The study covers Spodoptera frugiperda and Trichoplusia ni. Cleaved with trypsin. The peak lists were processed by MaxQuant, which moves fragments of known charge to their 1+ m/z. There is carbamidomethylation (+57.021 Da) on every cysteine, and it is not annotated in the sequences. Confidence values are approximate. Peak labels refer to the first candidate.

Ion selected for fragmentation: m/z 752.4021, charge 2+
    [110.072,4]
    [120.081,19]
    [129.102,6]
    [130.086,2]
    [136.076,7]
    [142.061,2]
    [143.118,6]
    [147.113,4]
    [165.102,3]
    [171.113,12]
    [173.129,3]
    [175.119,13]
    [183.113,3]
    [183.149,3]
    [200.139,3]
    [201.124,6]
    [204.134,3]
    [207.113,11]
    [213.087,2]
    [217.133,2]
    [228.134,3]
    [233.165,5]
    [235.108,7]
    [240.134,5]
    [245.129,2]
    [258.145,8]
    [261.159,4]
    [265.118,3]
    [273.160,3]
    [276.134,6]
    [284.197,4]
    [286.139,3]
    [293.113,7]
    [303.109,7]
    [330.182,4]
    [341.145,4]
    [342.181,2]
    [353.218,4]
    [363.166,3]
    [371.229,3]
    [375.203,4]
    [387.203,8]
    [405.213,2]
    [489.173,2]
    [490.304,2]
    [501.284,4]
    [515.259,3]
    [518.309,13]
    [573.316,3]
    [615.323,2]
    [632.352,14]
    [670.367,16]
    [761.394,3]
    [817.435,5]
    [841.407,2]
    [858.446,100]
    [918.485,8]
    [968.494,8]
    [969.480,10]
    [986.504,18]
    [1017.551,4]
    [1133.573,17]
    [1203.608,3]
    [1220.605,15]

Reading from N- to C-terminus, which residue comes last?
R (arginine).

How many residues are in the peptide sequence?
It contains 13 residues.

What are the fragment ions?
F immonium (120.081) | a2 (143.118) | b2 (171.113) | LS-CO internal (173.129) | y1 (175.119) | LS-H2O internal (183.113) | LS internal (201.124) | SF-CO internal (207.113) | PF-CO internal (217.133) | SF internal (235.108) | GLS-H2O internal (240.134) | PF internal (245.129) | GLS internal (258.145) | FQ internal (276.134) | b3 (284.197) | PEN internal (341.145) | b4-H2O (353.218) | SFQ internal (363.166) | b4 (371.229) | GLSF internal (405.213) | y4-NH3 (501.284) | y4 (518.309) | y5-NH3 (615.323) | y5 (632.352) | y6 (761.394) | y7 (858.446) | b9 (986.504) | y9 (1133.573) | y10 (1220.605)

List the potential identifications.
LGLSFQPENPFVR
Match probability: 0.99
Lower-ranked matches: nothing close

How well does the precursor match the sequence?
From the calculated m/z, 752.4014, an error of +1.0 ppm follows.

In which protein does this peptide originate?
Nuclear pore complex protein Nup93-like (LOC118273474, A0A9R0DR69, Spodoptera frugiperda), residues 1084 to 1096 (other genes whose proteins hold it: 1).

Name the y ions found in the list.
y1, y4, y5, y6, y7, y9 and y10.

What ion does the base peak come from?
Identity of m/z 858.446: y7 - the last 7 residues (PENPFVR), charge 1+.